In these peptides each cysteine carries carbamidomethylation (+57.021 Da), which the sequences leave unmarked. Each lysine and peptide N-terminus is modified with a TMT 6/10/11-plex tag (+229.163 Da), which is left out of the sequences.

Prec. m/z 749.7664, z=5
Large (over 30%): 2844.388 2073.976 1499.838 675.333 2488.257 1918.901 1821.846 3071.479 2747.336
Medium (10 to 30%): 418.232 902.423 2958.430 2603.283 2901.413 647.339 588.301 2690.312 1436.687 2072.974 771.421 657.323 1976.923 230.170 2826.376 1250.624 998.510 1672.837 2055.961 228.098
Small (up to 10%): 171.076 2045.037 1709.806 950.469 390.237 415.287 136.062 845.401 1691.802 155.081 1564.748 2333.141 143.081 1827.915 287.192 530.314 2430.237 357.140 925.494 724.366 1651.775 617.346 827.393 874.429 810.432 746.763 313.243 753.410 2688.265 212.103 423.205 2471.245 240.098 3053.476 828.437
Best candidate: GMP[Oxidation]GSP[Oxidation]GGPGSDGKPGPP[Oxidation]GSQGESGRP[Oxidation]GPP[Oxidation]GPSGPR
Estimated confidence: 20%
Alternative assignments: GMP[Oxidation]GSP[Oxidation]GGPGSDGKP[Oxidation]GPPGSQGESGRP[Oxidation]GPP[Oxidation]GPSGPR (10%)
These differ only in where the modification sits.
Peak annotations (top candidate): [(212.103, "internal GGP"), (228.098, "internal P[Oxidation]GG"), (230.170, "whole tag"), (287.192, "b1"), (357.140, "internal PGSD"), (390.237, "a2"), (418.232, "b2"), (530.314, "internal DGK"), (588.301, "b4"), (617.346, "internal SDGK"), (647.339, "a5"), (657.323, "b5-18"), (675.333, "b5"), (771.421, "internal PGSDGK"), (827.393, "b7-18"), (845.401, "b7"), (874.429, "a8"), (902.423, "b8"), (950.469, "y10"), (1250.624, "y13"), (1436.687, "y15"), (1564.748, "y16"), (1651.775, "y17"), (1672.837, "b14"), (1821.846, "y19"), (1918.901, "y20"), (2055.961, "y22-17"), (2072.974, "y22"), (2430.237, "y23"), (2826.376, "y28-17")]

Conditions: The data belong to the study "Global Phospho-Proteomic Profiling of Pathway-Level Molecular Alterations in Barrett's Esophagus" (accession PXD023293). Organism(s): Homo sapiens. Proteins were digested with trypsin. The instrument was Q Exactive HF-X. Charge deconvolution was applied to those fragments whose charge was readable.